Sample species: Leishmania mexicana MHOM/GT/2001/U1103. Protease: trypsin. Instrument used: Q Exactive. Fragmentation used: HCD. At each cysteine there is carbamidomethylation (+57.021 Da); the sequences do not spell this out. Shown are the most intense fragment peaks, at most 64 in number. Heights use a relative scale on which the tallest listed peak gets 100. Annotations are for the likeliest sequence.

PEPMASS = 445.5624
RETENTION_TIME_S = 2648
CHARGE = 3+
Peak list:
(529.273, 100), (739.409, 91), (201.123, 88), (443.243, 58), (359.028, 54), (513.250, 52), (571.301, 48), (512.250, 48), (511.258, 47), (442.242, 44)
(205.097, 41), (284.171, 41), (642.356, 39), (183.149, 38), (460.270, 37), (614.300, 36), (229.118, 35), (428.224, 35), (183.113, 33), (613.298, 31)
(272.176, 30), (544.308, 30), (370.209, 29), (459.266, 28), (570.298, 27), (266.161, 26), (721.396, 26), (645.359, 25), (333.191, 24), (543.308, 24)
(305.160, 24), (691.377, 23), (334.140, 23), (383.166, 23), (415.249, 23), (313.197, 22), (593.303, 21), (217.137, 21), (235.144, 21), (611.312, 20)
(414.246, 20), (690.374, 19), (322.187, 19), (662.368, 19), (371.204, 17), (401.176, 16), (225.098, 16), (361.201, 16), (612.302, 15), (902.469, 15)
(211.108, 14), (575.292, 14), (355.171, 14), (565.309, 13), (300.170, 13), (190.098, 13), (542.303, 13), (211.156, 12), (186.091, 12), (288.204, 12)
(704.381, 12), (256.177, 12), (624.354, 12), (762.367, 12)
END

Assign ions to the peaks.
[(284.171, "y2 +HK"), (371.204, "y3 +S"), (428.224, "y4 +G"), (529.273, "y5 +T"), (642.356, "y6 +L"), (739.409, "y7 +P"), (370.209, "y7++"), (902.469, "y8 +Y"), (205.097, "b2 +GF"), (334.140, "b3 +E"), (266.161, "y2-H2O"), (511.258, "y5-H2O"), (512.250, "y5-NH3"), (721.396, "y7-H2O"), (361.201, "y7-H2O++"), (383.166, "internal-TGSH"), (593.303, "internal-PLTGSH")]

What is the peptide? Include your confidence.
GFEVYPLTGSHK - very high, 99%

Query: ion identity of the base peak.
The ion observed at m/z 529.273 is y5. It represents the last 5 residues (TGSHK), charge 1+.

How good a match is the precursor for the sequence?
Expected m/z 445.5628; deviation -1.0 ppm.

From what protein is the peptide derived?
Centrosomal protein of 97 kDa (LMXM_29_3640, E9B1D8), residues 4 to 15.

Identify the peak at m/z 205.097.
The identity of the m/z 205.097 peak is b2: the first 2 residues (GF), charge 1+.